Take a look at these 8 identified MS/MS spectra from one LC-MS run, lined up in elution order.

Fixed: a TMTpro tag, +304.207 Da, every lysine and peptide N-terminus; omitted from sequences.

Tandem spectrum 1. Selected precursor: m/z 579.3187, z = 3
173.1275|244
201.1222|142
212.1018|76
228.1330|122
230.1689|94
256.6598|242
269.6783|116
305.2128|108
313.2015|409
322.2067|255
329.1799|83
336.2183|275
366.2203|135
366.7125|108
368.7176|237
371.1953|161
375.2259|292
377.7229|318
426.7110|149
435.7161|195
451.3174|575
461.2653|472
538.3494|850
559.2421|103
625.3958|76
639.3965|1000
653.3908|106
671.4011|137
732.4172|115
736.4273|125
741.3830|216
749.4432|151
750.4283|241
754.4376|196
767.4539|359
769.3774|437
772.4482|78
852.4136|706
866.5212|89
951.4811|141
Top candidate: SS[Phospho]PITVQTSK
Estimated confidence: good, 85%
Competing matches: S[Phospho]SPITVQTSK [speculative, 15%]
Localization is not certain.
Formula: C60[13C]14H129N14[15N]4O26P
Cleavages seen: 7 of 9
Marked peaks for the leading candidate:
451.32,y1 +K
538.35,y2 +S
269.68,y2^2
639.40,y3 +T
767.45,y4 +Q
866.52,y5 +V
559.24,b2 +SS[Phospho]
769.38,b4 +PI
749.44,y4-18
750.43,y4-17
375.23,y4-18^2
461.27,b2-98
671.40,b4-98
772.45,b5-98
852.41,b5-18
951.48,b6-18
741.38,a4
173.13,int TV-28
201.12,int TV
228.13,int VQ
329.18,int TVQ
305.21,intact tag

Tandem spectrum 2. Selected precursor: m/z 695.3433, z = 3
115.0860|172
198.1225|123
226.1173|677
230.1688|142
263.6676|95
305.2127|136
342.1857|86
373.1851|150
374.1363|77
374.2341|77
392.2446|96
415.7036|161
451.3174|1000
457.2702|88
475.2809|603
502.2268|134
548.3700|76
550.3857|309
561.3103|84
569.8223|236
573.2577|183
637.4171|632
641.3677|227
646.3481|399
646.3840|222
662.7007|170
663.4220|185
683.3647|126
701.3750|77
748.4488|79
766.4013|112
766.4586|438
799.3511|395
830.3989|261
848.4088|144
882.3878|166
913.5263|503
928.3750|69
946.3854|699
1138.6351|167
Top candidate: ST[Phospho]PEM[Oxidation]PQFESVK
Estimated confidence: good, 95%
Formula: C76[13C]14H145N16[15N]4O31PS
Cleavages seen: 9 of 11
Marked peaks:
451.32,y1 +K
550.39,y2 +V
637.42,y3 +S
766.46,y4 +E
913.53,y5 +F
457.27,y5^2
1138.64,y7 +PQ
569.82,y7^2
392.24,b1 +S
573.26,b2 +T[Phospho]
799.35,b4 +PE
946.39,b5 +M[Oxidation]
748.45,y4-18
561.31,y7-17^2
475.28,b2-98
701.38,b4-98
848.41,b5-98
882.39,b5-64
928.38,b5-18
198.12,int PQ-28
226.12,int PQ
373.19,int PQF
374.14,int PEM[Oxidation]
502.23,int PQFE
305.21,intact tag

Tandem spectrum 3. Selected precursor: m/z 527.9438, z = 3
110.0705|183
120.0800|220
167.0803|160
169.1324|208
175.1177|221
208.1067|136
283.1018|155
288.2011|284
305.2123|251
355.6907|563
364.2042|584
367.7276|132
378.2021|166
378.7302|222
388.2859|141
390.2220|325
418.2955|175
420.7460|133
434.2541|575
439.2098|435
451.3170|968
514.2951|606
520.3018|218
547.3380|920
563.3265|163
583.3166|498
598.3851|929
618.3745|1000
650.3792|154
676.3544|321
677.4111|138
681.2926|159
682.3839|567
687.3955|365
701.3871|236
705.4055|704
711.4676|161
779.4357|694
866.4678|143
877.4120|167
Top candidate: ELASPVS[Phospho]PELR
Estimated confidence: firm, 99%
Formula: C60[13C]7H114N15[15N]2O24P
Cleavages seen: 8 of 10
Marked peaks:
175.12,y1 +R
288.20,y2 +L
514.30,y4 +PE
681.29,y5 +S[Phospho]
877.41,y7 +PV
439.21,y7^2
434.25,b1 +E
547.34,b2 +L
618.37,b3 +A
705.41,b4 +S
583.32,y5-98
682.38,y6-98
779.44,y7-98
390.22,y7-98^2
866.47,y8-98
687.40,b4-18
677.41,a4
305.21,intact tag

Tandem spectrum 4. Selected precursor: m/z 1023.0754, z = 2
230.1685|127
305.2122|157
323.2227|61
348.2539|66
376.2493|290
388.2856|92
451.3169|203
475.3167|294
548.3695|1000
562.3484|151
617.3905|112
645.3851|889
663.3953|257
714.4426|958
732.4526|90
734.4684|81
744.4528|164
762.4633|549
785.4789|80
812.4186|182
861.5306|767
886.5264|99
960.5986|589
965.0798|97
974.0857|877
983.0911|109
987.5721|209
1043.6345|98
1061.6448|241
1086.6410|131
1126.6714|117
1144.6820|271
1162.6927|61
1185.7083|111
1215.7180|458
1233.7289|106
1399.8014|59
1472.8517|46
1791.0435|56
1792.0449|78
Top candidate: AVSTVVVTTAPS[Phospho]PK
Estimated confidence: firm, 99%
Formula: C76[13C]14H156N17[15N]4O29P
Cleavages seen: 12 of 13
Marked peaks:
451.32,y1 +K
548.37,y2 +P
812.42,y4 +PS[Phospho]
376.25,b1 +A
475.32,b2 +V
562.35,b3 +S
663.40,b4 +T
762.46,b5 +V
861.53,b6 +V
960.60,b7 +V
1061.64,b8 +T
1162.69,b9 +T
1233.73,b10 +A
617.39,y3-98
714.44,y4-98
785.48,y5-98
886.53,y6-98
987.57,y7-98
1086.64,y8-98
1185.71,y9-98
1472.85,y12-98
645.39,b4-18
744.45,b5-18
1043.63,b8-18
1144.68,b9-18
1215.72,b10-18
1399.80,b12-98
348.25,a1
734.47,a5
974.09,precursor-98^2
305.21,intact tag

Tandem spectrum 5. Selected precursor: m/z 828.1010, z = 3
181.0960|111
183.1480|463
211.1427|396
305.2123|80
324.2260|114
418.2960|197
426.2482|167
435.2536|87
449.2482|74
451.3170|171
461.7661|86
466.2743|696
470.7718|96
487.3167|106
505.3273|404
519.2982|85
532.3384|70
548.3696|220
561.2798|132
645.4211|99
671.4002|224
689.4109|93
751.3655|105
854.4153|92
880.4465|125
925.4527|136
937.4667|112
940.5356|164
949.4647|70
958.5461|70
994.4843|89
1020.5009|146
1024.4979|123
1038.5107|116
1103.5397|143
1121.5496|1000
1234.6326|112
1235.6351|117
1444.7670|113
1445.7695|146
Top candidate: LSPSPT[Phospho]APILPSGPSTQ[Deamidated]PPPR
Estimated confidence: good, 90%
Formula: C102[13C]7H178N25[15N]2O36P
Cleavages seen: 10 of 20
Marked peaks:
466.27,y4
880.45,y8
937.47,y9 +G
1024.50,y10 +S
1121.55,y11 +P
561.28,y11^2
1234.63,y12 +L
1444.77,y14 +PI
418.30,b1 +L
505.33,b2 +S
689.41,b4 +PS
1038.51,b7 +PT[Phospho]A
449.25,y4-17
1103.54,y11-18
487.32,b2-18
671.40,b4-18
949.46,b6-18
940.54,b7-98
1020.50,b7-18
183.15,int PI-28
211.14,int PI
324.23,int PIL
305.21,intact tag
1235.64,y12 iso1
1445.77,y14 iso1

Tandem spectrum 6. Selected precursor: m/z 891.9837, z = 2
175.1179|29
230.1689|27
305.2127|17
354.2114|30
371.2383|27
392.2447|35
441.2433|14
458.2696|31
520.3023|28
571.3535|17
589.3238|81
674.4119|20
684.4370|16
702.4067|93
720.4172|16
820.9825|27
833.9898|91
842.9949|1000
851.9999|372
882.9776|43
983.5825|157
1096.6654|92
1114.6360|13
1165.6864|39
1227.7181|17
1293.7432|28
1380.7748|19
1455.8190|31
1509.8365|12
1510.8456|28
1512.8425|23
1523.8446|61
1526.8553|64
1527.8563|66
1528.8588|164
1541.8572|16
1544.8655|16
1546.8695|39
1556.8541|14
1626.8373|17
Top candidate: SQS[Phospho]LPTTLLSPVR
Estimated confidence: firm, 99%
Formula: C69[13C]7H133N18[15N]2O26P
Cleavages seen: 9 of 12
Marked peaks:
175.12,y1 +R
371.24,y3 +PV
458.27,y4 +S
571.35,y5 +L
684.44,y6 +L
983.58,y9 +PTT
1096.67,y10 +L
392.24,b1 +S
520.30,b2 +Q
354.21,y3-17
441.24,y4-17
1165.69,y11-98
1293.74,y12-98
589.32,b3-98
702.41,b4-98
1114.64,b8-98
1227.72,b9-98
842.99,precursor-98^2
882.98,precursor-18^2
305.21,intact tag

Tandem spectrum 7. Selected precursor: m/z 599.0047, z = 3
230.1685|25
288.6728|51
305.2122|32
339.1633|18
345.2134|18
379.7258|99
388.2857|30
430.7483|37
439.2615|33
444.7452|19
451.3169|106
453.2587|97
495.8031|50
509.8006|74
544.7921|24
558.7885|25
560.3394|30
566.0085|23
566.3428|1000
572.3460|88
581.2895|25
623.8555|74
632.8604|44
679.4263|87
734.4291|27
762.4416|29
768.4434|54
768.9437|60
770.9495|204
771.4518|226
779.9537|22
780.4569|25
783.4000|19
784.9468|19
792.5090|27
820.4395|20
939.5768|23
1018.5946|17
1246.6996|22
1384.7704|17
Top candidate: RDLS[Phospho]FLLDK
Estimated confidence: firm, 99%
Formula: C66[13C]14H134N15[15N]4O24P
Cleavages seen: 7 of 8
Marked peaks:
451.32,y1 +K
566.34,y2 +D
679.43,y3 +L
792.51,y4 +L
939.58,y5 +F
288.67,b2^2 +RD
345.21,b3^2 +L
558.79,b6^2 +S[Phospho]FL
379.73,b4-98^2
453.26,b5-98^2
1018.59,b6-98
509.80,b6-98^2
1246.70,b8-98
623.86,b8-98^2
305.21,intact tag

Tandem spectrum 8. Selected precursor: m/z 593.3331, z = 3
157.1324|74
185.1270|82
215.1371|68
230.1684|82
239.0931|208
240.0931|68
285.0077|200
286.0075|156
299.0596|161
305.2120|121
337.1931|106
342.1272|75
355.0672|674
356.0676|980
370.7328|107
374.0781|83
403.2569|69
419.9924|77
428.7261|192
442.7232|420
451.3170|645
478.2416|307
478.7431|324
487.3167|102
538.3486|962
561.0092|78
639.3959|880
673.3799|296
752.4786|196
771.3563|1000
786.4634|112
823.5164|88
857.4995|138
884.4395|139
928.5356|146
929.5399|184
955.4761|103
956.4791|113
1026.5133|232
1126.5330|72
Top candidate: S[Phospho]LGEIAALTSK
Estimated confidence: good, 90%
Formula: C63[13C]14H135N14[15N]4O26P
Cleavages seen: 7 of 10
Marked peaks:
451.32,y1 +K
538.35,y2 +S
639.40,y3 +T
752.48,y4 +L
823.52,y5 +A
771.36,b4
884.44,b5 +I
955.48,b6 +A
1026.51,b7 +A
403.26,y5-18^2
487.32,b2-98
673.38,b4-98
786.46,b5-98
857.50,b6-98
928.54,b7-98
157.13,int IA-28
185.13,int IA
215.14,int LT
305.21,intact tag
956.48,b6 iso1

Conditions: Phosphoproteomics runs (pSer/pThr/pTyr) of TMT-labelled multiplexed samples, acquired in several TMT batches, each fractionated before LC-MS. TMT-labelled peptides enriched for phosphopeptides (pS/pT/pY), fractionated, analysed by LC-MS with a 180 min gradient. Sample conditions: fraction: 5. The peptides result from digestion with trypsin. Tandem mass spectra were obtained by HCD.